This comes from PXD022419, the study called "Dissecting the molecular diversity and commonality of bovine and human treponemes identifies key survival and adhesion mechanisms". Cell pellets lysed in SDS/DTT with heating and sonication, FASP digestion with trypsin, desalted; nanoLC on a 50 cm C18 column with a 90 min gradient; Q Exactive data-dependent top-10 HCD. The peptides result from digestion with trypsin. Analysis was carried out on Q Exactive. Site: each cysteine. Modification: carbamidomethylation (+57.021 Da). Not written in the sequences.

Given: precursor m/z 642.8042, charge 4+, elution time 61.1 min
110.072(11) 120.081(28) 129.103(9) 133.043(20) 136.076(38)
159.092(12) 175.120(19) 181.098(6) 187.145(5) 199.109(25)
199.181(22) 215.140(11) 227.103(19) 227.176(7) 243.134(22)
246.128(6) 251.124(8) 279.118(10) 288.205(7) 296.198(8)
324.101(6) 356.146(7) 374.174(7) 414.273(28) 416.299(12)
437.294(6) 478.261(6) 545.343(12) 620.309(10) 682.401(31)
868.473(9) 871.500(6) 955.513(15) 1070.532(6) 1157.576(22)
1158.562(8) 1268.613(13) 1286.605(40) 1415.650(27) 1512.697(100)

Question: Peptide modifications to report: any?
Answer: No.

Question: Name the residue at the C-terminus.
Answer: Residue: arginine (R).

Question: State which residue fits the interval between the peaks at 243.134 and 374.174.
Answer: They sit 131.040 apart, and that matches methionine (M) (residue mass 131.040).

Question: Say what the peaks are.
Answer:
y1 +R	175.120
y2 +L	288.205
y3 +K	416.299
y4 +E	545.343
y5 +H	682.401
y6 +W	868.473
y7 +S	955.513
y7^2	478.261
y8 +D	1070.532
y9 +S	1157.576
y10 +E	1286.605
y11 +E	1415.650
y12 +P	1512.697
b2 +LE	243.134
b3 +M	374.174
b5 +FV	620.309
y10-18	1268.613
a2	215.140
internal PE-28	199.109
internal PE	227.103
internal MF-28	251.124
internal MF	279.118
internal YC	324.101
internal PEE	356.146
Imm-H	110.072
Imm-F	120.081
Imm-C(cam)	133.043
Imm-Y	136.076
Imm-W	159.092

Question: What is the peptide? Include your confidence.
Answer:
  LEMFVYCLPEESDSWHEKLR (near certain, 99%)

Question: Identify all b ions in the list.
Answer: b2, b3 and b5.

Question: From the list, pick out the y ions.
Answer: y1, y2, y3, y4, y5, y6, y7, y8, y9, y10, y11 and y12.

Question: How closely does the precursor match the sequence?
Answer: +2.0 ppm, based on a calculated m/z of 642.8029.

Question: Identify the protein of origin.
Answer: Serine--tRNA ligase (serS, A0A0B7GRK3, Treponema phagedenis), residues 286 to 305.